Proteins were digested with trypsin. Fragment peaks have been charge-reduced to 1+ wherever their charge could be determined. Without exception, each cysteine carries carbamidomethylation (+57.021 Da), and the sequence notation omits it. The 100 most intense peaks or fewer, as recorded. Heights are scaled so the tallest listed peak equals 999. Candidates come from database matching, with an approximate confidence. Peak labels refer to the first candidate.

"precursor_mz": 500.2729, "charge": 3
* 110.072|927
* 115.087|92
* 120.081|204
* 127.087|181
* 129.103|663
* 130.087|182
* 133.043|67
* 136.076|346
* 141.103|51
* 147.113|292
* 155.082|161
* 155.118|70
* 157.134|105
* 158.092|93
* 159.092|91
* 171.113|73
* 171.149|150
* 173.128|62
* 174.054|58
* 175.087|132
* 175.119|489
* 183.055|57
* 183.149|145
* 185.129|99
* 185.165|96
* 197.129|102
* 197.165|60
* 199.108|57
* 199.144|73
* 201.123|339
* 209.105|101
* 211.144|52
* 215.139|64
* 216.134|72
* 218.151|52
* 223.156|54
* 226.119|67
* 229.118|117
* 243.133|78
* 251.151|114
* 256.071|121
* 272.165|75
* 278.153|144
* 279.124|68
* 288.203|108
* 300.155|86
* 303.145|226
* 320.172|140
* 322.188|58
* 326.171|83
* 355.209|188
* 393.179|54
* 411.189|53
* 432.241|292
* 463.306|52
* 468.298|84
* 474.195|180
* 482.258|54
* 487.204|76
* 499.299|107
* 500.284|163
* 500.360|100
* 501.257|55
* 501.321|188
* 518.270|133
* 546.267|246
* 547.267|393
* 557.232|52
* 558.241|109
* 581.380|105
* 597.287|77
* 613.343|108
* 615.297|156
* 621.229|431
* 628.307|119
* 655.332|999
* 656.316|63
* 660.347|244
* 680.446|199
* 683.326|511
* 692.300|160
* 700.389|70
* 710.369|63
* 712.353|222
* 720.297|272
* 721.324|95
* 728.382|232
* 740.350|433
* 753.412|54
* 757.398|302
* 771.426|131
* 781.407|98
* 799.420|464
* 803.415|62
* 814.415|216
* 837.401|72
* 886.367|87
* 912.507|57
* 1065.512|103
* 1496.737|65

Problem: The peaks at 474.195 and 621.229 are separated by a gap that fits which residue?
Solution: A difference of 147.034 is observed; it matches methionine (M) with oxidation, residue mass 147.035.

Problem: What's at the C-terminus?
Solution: Residue: lysine (K).

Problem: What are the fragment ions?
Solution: 147.113 y1+ +K, 218.151 y2+ +A, 355.209 y3+ +H, 468.298 y4+ +L, 581.380 y5+ +I, 680.446 y6+ +V, 474.195 b4+, 621.229 b5+ +M(ox), 720.297 b6+ +V, 129.103 y1-H2O+, 130.087 y1-NH3+, 201.123 y2-NH3+, 557.232 b5-CH4SO+, 692.300 a6+, 322.188 int(LHA), 463.306 int(VILH), 110.072 immonium H

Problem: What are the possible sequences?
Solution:
1. DRSDM(ox)VVVILHAK (prob. 99%)

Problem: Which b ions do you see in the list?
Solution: b4, b5 and b6.

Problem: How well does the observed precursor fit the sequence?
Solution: The theoretical m/z is 500.2731, which gives an error of -0.3 ppm.

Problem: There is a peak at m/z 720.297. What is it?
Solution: The peak at m/z 720.297 is assigned to b6+, which represents the first 6 residues (DRSDMV), charge 1+.

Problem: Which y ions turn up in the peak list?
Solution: y1, y2, y3, y4, y5 and y6.